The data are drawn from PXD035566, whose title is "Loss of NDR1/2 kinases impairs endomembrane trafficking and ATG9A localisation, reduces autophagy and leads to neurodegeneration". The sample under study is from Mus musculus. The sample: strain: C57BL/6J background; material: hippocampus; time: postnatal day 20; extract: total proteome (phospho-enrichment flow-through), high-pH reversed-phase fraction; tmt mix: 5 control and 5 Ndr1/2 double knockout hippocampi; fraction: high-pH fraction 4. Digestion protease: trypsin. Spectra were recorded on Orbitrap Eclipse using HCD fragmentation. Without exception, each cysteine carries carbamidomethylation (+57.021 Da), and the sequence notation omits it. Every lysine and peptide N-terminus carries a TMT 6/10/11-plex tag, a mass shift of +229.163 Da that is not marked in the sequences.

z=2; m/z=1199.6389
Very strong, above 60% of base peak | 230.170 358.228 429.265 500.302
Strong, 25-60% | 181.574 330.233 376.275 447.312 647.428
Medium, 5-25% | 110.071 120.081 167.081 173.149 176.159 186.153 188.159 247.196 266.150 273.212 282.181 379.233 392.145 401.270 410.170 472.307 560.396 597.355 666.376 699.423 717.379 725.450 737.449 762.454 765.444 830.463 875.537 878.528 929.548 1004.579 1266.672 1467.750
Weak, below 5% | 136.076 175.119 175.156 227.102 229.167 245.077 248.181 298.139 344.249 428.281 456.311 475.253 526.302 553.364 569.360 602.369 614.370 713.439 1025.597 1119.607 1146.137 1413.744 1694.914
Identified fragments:
376.275: y(1)
602.369: y(3)
699.423: y(4)
475.253: b(2)
717.379: b(4)
830.463: b(5)
230.170: whole tag
Best match: NMLELLEEMPNGVPPEK (confidence 0.65) or PHVHTESNHSSIAIQRVTR (confidence 0.10) or none of these (confidence 0.25)
The fragments do not clearly separate these candidates.
Precursor neutral mass: 2397.263 Da